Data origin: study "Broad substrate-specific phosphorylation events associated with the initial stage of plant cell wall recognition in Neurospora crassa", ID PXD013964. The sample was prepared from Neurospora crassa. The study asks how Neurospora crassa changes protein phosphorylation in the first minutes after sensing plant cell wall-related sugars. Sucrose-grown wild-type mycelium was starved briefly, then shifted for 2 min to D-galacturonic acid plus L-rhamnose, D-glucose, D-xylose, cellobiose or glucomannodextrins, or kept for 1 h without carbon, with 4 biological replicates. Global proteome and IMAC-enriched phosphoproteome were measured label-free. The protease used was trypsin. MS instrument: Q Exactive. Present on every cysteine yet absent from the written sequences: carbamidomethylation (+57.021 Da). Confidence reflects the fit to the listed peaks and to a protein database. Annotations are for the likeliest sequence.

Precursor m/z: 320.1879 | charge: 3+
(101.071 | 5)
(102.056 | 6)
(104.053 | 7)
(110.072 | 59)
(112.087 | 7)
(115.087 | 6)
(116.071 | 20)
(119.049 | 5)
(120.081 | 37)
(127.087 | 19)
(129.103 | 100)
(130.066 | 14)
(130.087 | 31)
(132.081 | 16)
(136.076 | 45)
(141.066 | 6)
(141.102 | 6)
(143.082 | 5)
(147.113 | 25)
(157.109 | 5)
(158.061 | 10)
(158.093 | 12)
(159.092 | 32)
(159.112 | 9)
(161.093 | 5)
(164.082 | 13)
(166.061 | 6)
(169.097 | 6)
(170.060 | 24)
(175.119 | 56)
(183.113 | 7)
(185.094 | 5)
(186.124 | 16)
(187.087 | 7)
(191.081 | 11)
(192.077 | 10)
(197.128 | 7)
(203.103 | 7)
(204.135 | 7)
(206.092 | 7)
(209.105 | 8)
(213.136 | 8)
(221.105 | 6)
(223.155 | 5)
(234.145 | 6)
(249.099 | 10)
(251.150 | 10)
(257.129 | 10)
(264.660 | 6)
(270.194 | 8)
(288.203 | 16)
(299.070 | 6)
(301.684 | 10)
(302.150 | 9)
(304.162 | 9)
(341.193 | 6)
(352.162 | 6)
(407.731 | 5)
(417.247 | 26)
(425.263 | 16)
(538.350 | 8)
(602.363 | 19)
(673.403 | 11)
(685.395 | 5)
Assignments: 175.119 -> y1+ +R, 304.162 -> y2+ +E, 417.247 -> y3+ +I, 602.363 -> y5+ +GK, 301.684 -> y5++, 673.403 -> y6+ +A, 157.109 -> y1-H2O+, 158.093 -> y1-NH3+, 264.660 -> y4-NH3++, 102.056 -> Imm-E, 112.087 -> Imm-R-NH3, 159.092 -> Imm-W
Candidate: VWAGKIER, probability 99%
Modifications: none
Formula: C44H71N13O11
Calculated mass: 957.5396 Da
Explained intensity: 22%
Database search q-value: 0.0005
Protein match: Magnesium transporter (NCU09386, Q7SCV8)
Location: 83-90
Taxon: Neurospora crassa
Order taken from the database: V1-W2, G4-K5